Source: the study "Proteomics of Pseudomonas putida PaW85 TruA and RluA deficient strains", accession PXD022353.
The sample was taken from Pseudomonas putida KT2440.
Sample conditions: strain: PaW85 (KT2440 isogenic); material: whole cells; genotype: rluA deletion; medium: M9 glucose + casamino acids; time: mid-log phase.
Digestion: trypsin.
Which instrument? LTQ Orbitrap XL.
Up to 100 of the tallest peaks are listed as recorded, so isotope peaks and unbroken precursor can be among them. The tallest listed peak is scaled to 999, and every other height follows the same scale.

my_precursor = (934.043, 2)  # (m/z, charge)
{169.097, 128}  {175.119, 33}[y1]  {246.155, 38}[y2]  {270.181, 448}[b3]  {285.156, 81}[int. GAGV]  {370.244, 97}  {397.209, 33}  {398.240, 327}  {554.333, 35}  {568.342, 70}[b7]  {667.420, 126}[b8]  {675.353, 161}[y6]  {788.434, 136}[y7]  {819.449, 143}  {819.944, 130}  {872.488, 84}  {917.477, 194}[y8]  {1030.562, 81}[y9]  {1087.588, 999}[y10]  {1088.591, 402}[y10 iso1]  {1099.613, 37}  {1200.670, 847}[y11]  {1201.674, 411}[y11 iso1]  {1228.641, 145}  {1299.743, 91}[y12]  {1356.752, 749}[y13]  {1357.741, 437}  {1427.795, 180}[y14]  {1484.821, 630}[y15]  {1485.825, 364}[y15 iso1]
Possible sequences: {"LGVIGAGVIGLELGSVWAR": "99%"}
Mods: none; Monoisotopic mass: 1866.0727 Da; Intensity explained: 79%; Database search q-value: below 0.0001; Order not shown by the fragments: L1-V3, G14-W17